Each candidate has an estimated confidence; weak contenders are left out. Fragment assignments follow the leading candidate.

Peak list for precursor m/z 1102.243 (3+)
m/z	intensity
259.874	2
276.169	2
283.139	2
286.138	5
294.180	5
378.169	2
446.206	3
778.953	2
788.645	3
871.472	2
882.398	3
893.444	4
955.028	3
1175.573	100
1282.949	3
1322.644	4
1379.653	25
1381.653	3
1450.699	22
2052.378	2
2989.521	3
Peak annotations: 294.180: y2 +FK, 893.444: y7, 1175.573: y10 +PGQ, 1322.644: y11 +F, 1379.653: y12 +G, 1450.699: y13 +A, 871.472: b16^2, 276.169: y2-H2O, 955.028: b18-NH3^2, 283.139: internal PGQ, 286.138: internal DGL, 446.206: internal PGQY
Potential peptides:
#1 VKKPVIVEDDGLYVDALAGFPGQYSSYVFK | 0.60

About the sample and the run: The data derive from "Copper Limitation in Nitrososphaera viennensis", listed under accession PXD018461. Sample from Nitrososphaera viennensis EN76. The protease here was trypsin. Instrument | Q Exactive Plus. Processing: isotope clusters collapsed and converted to charge 1; other peaks left as measured.